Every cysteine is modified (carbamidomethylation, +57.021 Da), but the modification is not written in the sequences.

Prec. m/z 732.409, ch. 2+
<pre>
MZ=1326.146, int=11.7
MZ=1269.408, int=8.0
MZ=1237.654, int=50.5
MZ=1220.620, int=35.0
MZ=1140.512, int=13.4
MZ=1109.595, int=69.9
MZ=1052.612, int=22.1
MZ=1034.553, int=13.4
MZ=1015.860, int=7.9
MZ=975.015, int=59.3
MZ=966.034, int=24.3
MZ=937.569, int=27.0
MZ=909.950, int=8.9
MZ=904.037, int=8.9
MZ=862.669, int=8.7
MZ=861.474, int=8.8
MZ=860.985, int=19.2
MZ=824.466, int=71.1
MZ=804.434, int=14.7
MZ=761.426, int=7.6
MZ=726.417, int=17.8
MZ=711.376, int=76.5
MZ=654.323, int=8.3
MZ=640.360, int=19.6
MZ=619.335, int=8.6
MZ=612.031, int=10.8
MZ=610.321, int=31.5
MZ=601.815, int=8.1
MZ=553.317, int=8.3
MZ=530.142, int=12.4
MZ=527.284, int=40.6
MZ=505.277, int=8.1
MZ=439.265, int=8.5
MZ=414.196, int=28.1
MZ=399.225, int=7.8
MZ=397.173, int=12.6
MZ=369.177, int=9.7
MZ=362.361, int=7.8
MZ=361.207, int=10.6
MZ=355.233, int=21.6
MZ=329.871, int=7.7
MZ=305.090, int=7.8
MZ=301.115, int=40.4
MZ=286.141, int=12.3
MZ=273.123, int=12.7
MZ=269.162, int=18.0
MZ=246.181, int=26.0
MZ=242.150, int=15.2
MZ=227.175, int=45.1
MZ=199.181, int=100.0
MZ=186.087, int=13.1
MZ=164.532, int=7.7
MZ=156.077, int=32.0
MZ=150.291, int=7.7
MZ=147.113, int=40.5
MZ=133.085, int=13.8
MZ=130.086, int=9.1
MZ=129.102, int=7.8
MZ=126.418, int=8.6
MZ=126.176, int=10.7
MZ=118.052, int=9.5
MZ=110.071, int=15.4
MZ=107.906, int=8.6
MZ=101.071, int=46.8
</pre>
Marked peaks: 156.077 = y1, 269.162 = y2, 439.265 = y4, 553.317 = y5, 711.376 = y7, 824.466 = y8, 1109.595 = y11, 1237.654 = y12, 619.335 = y12 2+, 227.175 = b2, 355.233 = b3, 527.284 = b5, 640.360 = b6, 1034.553 = y10-H2O, 1220.620 = y12-NH3, 610.321 = y12-H2O 2+, 199.181 = a2, 186.087 = internal QG, 242.150 = internal IQ, 286.141 = internal GDI, 301.115 = internal QGD, 399.225 = internal GDII, 414.196 = internal IQGD, 101.071 = immonium Q, 110.071 = immonium H
Likeliest peptide: IIQGDIIASNGLLH
Probability: 0.90
Mods: none; Theoretical neutral mass: 1462.8144 Da; Matched intensity: 61%; Source protein: Stabilin-2 (STAB2, Q8WWQ8); Measured neutral mass: 1462.803 Da; Order not fixed by the main ion series: G4-D5, A8-S9, G11-L12

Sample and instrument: Species of origin: Homo sapiens. The peptide ions were fragmented by HCD.